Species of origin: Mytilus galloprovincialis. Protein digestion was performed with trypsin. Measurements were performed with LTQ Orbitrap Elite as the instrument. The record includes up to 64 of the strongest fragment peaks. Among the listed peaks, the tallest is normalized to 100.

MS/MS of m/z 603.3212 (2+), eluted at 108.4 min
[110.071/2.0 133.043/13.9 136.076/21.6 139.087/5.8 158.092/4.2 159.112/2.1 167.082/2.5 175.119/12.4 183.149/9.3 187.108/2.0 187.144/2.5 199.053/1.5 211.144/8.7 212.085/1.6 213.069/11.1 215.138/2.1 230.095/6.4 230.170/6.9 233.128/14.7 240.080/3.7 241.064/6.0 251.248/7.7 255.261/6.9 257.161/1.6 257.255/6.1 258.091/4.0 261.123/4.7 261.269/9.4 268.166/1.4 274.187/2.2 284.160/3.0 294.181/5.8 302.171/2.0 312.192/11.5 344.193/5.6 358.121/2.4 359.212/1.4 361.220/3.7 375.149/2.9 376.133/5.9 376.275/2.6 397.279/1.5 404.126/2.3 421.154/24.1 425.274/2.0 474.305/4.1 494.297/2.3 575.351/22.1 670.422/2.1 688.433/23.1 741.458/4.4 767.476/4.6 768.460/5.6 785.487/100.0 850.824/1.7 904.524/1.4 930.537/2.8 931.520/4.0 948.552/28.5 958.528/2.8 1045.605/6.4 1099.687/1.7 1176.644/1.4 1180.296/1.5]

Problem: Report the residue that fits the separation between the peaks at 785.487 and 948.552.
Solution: Spacing 163.065 -> tyrosine (Y), residue mass 163.063.

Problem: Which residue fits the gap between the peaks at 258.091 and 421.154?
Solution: Difference 163.063, in line with tyrosine (Y) (residue mass 163.063).

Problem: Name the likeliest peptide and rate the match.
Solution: C(cam)PYPLTISVR (firm, 99%)

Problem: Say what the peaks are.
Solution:
133.043	a1
136.076	immonium Y
158.092	y1-17
159.112	int(SV-28)
175.119	y1
183.149	int(PL-28)
187.108	int(SV)
187.144	int(LT-28)
211.144	int(PL)
215.138	int(LT)
230.095	a2
233.128	int(PY-28)
240.080	b2-18
257.161	y2-17
258.091	b2
261.123	int(PY)
274.187	y2
284.160	int(TIS-18)
294.181	int(PLT-18)
302.171	int(TIS)
312.192	int(PLT)
344.193	y3-17
361.220	y3
421.154	b3
425.274	int(PLTI)
474.305	y4
575.351	y5
670.422	y6-18
688.433	y6
767.476	y7-18
768.460	y7-17
785.487	y7
930.537	y8-18
931.520	y8-17
948.552	y8
1045.605	y9